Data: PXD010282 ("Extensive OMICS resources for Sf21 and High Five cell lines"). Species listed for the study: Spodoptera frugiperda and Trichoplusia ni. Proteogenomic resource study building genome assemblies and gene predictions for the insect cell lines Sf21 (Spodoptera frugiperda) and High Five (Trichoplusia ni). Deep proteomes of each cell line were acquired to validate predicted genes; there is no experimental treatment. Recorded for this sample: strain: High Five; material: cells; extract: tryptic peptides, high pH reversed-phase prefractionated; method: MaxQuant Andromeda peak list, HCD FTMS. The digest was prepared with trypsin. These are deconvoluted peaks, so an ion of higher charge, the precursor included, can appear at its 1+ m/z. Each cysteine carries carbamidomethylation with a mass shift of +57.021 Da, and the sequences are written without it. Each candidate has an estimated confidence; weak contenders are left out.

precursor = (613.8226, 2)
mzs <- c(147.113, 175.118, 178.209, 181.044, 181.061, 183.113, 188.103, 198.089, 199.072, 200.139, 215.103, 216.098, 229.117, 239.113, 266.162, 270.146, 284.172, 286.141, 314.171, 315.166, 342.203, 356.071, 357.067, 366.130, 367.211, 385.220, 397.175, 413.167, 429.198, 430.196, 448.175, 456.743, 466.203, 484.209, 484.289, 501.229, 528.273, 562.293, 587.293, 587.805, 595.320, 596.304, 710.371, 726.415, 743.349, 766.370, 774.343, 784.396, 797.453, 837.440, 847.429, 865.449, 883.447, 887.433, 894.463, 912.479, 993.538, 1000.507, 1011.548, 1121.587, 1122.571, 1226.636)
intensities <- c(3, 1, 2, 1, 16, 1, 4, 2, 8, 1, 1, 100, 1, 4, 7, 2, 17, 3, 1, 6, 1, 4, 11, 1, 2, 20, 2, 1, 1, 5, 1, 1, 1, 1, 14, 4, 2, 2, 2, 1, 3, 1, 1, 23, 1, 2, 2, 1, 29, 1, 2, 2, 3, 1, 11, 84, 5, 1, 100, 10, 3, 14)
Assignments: 147.11 is y1, 284.17 is y2, 385.22 is y3, 484.29 is y4, 726.42 is y6, 797.45 is y7, 912.48 is y8, 456.74 is y8^2+, 1011.55 is y9, 216.10 is b2, 315.17 is b3, 430.20 is b4, 501.23 is b5, 266.16 is y2-18, 367.21 is y3-18, 595.32 is y5-18, 894.46 is y8-18, 993.54 is y9-18, 1121.59 is y10-18, 1122.57 is y10-17, 198.09 is b2-18, 199.07 is b2-17, 413.17 is b4-17, 484.21 is b5-17, 596.30 is b6-18, 188.10 is a2, 1226.64 is precursor, 215.10 is internal-VD, 229.12 is internal-EV, 239.11 is internal-TH, 286.14 is internal-VDA, 314.17 is internal-ALE, 342.20 is internal-LEV, 429.20 is internal-DALE
Ranked matches:
#1 SQVDALEVTHK	confident
Modified residues: none; Molecular formula: C52H87N15O19; Precursor mass error: +0.3 ppm; Backbone bonds with an ion: 8 of 10; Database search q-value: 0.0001; From protein: Uncharacterized abhydrolase domain-containing protein DDB_G0269086-like (LOC113499605, A0A7E5W617); Order not fixed by the main ion series: S1-Q2, L6-E7